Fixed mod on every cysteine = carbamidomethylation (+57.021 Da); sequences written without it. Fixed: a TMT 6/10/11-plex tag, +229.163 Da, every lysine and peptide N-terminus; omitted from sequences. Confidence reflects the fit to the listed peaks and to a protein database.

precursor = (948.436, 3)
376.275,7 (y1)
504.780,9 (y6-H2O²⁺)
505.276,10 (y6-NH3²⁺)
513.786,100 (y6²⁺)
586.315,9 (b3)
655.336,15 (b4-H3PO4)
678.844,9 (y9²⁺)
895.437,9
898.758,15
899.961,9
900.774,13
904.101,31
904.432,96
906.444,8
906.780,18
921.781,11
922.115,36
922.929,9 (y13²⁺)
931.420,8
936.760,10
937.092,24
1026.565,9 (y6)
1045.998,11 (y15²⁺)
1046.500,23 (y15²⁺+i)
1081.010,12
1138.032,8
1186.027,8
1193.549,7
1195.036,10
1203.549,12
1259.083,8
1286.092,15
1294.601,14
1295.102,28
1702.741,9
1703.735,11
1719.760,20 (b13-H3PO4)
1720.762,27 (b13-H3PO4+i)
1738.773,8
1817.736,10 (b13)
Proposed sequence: NQNS(ph)FVMNNETNDHNENRK
Certainty: strong, 90%
Elemental formula: C107[13C]8H182N35[15N]2O43PS | Intensity explained: 38% | Bonds covered: 6 of 18 | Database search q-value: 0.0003 | Source protein: Zinc finger protein, putative (PF3D7_1468900, Q8IKE8) | Location: 582-600 | Observed mass: 2842.286 Da | Order not fixed by the main ion series: N1-N3, F5-V6, M7-E10, T11-D13, H14-R18

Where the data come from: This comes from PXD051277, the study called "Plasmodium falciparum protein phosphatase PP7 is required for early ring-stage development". Origin (species): Plasmodium falciparum 3D7. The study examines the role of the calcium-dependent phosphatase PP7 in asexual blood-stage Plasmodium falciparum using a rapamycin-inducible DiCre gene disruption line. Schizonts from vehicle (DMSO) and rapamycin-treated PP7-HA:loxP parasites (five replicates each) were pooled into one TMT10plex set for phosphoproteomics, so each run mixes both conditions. Recorded for this sample: strain: 3D7 DiCre PP7-HA:loxP; material: schizonts (saponin-lysed parasite pellet); medium: RPMI 1640 with Albumax II in human erythrocytes; extract: SMOAC phosphopeptide enrichment, basic reversed-phase fractionation; tmt channels: vehicle (DMSO) vs rapamycin-induced PP7 disruption, 5 each; fraction: fraction 4. Proteolytic enzyme: trypsin. Instrument: Orbitrap Eclipse; fragmentation: CID.